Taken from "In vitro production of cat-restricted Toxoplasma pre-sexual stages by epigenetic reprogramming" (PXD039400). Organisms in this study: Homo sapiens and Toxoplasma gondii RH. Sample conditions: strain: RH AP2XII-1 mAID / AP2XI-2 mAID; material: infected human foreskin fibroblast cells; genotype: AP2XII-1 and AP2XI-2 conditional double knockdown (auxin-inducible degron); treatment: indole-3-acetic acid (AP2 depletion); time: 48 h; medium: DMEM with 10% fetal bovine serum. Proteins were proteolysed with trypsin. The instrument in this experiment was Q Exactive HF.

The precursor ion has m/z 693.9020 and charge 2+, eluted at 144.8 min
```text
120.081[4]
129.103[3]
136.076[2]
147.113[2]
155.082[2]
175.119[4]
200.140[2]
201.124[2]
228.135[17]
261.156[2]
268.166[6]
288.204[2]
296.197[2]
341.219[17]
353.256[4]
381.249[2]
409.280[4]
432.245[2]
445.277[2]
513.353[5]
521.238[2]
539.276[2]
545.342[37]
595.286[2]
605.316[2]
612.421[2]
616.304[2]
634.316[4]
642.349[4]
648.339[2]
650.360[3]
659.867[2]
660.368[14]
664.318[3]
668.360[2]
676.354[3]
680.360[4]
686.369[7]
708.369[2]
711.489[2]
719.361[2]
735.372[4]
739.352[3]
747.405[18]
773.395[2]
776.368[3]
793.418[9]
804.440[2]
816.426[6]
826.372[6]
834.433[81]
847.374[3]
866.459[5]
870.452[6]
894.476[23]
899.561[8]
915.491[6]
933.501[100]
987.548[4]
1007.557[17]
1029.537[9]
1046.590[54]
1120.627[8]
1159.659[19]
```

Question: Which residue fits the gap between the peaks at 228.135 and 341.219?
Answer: It works out to 113.084, which fits leucine or isoleucine (L/I) (residue mass 113.084).

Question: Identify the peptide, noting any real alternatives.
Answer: LNLLVSSN(+0.98)GTVLR - 99%

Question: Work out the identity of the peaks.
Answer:
y1: 175.119
a2: 200.140
int(TV): 201.124
b2: 228.135
y2: 288.204
b3: 341.219
y5: 545.342
y6: 660.368
y7: 747.405
y8-H2O: 816.426
y8: 834.433
y9-H2O: 915.491
y9: 933.501
y10: 1046.590

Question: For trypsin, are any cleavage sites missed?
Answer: None present.

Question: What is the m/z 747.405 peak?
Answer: m/z 747.405 is assigned as y7, that is, the last 7 residues (SNGTVLR), charge 1+.